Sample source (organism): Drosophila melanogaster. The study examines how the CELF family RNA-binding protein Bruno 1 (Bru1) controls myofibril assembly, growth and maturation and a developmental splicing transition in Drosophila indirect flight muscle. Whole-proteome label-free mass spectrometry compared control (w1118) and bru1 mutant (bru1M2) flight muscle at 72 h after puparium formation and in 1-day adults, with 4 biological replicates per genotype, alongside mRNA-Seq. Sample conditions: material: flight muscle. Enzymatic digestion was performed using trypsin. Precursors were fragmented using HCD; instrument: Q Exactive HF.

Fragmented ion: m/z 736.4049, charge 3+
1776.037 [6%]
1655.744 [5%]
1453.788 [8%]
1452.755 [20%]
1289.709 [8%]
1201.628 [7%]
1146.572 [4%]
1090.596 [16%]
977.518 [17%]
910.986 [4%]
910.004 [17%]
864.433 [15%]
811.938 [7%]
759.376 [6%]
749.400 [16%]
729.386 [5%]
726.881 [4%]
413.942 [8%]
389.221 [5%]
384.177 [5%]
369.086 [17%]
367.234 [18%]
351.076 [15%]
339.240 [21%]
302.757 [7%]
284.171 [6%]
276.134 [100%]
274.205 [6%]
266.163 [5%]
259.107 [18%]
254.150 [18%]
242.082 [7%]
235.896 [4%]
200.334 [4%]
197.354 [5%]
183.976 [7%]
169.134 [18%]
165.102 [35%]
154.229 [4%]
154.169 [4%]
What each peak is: {"254.150": "internal-PVG", "259.107": "b2-NH3", "266.163": "y2-H2O", "276.134": "b2", "284.171": "y2", "367.234": "internal-IPVG", "389.221": "b3", "726.881": "y12²⁺", "749.400": "y6", "811.938": "y14²⁺", "864.433": "y7", "910.004": "y16²⁺", "977.518": "y8", "1090.596": "y9", "1201.628": "y10-NH3", "1289.709": "y11", "1452.755": "y12"}
Top candidate: FQIPVGIYAQLIDLNTHHK (0.99)
Mods: none
Chemical formula: C103H159N27O27
Theoretical neutral mass: 2206.1899 Da
Error: +1.4 ppm
Matched intensity: 59%
Backbone bonds with an ion: 10 of 18
Precursor neutral mass: 2206.193 Da